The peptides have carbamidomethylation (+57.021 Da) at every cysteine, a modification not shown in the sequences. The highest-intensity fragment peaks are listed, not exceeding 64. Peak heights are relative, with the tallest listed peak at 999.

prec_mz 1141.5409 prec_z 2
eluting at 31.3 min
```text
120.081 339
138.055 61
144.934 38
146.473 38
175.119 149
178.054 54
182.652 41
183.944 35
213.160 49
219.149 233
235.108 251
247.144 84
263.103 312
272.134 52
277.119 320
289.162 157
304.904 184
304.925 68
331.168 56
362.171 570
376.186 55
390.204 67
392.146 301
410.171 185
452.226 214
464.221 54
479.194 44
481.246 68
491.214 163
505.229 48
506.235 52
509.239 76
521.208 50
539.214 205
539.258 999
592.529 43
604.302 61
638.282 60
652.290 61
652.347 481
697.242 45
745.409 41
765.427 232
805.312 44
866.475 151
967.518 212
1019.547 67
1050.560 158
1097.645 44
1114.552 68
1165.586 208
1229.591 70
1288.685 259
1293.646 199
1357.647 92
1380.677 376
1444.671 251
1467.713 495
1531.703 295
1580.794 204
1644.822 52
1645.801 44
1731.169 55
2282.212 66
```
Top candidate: VFDFELSSQDM[Oxidation]TTLLSYNR, 0.99
Elemental formula: C100H152N24O35S
Share of listed intensity explained: 81%
Bond coverage: 17 of 18
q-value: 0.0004
Observed mass: 2281.067 Da
Ion assignments: y(1) +R = 175.119 | y(2) +N = 289.162 | y(3) +Y = 452.226 | y(4) +S = 539.258 | y(5) +L = 652.347 | y(6) +L = 765.427 | y(7) +T = 866.475 | y(8) +T = 967.518 | y(9) +M[Oxidation] = 1114.552 | y(10) +D = 1229.591 | y(11) +Q = 1357.647 | y(12) +S = 1444.671 | y(13) +S = 1531.703 | b(2) +VF = 247.144 | b(3) +D = 362.171 | b(4) +F = 509.239 | b(5) +E = 638.282 | y(2)-NH3 = 272.134 | y(9)-CH4SO = 1050.560 | y(10)-CH4SO = 1165.586 | y(11)-CH4SO = 1293.646 | y(12)-CH4SO = 1380.677 | y(13)-CH4SO = 1467.713 | y(14)-CH4SO = 1580.794 | a(2) = 219.149 | a(4) = 481.246 | internal FD-CO = 235.108 | internal FD = 263.103 | internal FE = 277.119 | internal FEL = 390.204 | internal DFE = 392.146 | internal FDF = 410.171 | internal DFEL = 505.229 | internal FDFE = 539.214 | imm F = 120.081

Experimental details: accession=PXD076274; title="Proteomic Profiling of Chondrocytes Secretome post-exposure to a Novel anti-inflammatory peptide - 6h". Organism: Homo sapiens. SW1353 cells stimulated with TNFα (1 ng/ml) in low-serum phenol-red-free medium; conditioned medium collected; reduction with DTT, alkylation with IAA, Trypsin/Lys-C digestion, TFA acidification; label-free LC-MS/MS on Q Exactive HF. Sample conditions: strain: SW1353. Digested with trypsin. Measured on Q Exactive HF.